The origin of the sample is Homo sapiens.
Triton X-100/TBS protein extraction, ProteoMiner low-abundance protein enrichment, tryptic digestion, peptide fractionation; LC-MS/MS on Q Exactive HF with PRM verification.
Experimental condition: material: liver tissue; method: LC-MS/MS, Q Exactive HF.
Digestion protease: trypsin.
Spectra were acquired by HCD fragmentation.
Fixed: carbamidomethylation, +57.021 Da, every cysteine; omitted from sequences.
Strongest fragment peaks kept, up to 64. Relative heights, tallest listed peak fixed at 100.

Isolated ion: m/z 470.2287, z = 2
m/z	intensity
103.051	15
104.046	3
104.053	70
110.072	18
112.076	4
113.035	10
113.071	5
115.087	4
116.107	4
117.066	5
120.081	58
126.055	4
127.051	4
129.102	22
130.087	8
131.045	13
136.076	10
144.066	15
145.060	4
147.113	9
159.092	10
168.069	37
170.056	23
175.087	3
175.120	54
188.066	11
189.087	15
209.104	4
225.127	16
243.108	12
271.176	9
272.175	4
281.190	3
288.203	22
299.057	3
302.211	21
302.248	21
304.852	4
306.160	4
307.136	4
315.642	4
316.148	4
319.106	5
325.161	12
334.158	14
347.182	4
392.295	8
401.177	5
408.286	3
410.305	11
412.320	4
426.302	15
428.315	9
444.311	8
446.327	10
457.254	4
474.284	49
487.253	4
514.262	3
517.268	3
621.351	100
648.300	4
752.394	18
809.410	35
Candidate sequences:
- [+43.0058]-SGMFWLR: 0.99
Mods: carbamylation on the N-terminus
Chemical formula: C43H62N12O10S
Precursor error: -0.4 ppm
Backbone bonds with an ion: 6 of 6
Precursor neutral mass: 938.443 Da
Explained peaks:
* 621.35 = y(4)
* 104.05 = immonium M
* 120.08 = immonium F
* 175.12 = y(1)
* 474.28 = y(3)
* 809.41 = y(6)
* 170.06 = b(2)-H2O
* 288.20 = y(2)
* 752.39 = y(5)
* 103.05 = a(1)
* 334.16 = FW internal
* 131.05 = b(1)
* 188.07 = b(2)
* 159.09 = immonium W
* 271.18 = y(2)-NH3
* 319.11 = b(3)
* 457.25 = y(3)-NH3
* 306.16 = FW-CO internal